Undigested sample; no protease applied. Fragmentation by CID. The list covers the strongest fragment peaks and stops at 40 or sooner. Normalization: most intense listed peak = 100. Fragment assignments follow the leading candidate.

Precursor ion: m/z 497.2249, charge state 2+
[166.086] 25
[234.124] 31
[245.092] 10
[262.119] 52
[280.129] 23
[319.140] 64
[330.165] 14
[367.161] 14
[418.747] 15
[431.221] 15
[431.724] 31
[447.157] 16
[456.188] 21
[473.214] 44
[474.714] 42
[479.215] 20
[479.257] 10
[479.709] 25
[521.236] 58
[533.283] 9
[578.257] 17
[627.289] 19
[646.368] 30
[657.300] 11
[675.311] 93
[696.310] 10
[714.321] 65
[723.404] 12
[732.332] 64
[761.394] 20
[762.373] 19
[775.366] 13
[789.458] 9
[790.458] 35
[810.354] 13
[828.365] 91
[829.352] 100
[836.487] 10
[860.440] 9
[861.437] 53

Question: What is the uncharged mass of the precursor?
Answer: Subtract 1.00728 from the m/z and multiply the result by 2: 992.435 Da.

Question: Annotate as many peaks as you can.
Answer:
- y7, 675.31
- b9, 828.37
- b8, 714.32
- b3, 319.14
- y8, 732.33
- y5, 521.24
- b2, 262.12
- b5, 473.21
- a2, 234.12
- y1, 166.09
- y2, 280.13
- b5-NH3, 456.19
- b7, 627.29
- y6, 578.26
- y3, 367.16
- b9-H2O, 810.35
- y7-H2O, 657.30
- b8-H2O, 696.31
- b2-NH3, 245.09

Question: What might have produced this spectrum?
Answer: NFGPGPGSNF (confidence 0.99)

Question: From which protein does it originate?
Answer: Heterogeneous nuclear ribonucleoproteins A2/B1 (HNRNPA2B1, P22626), residues 218 to 227.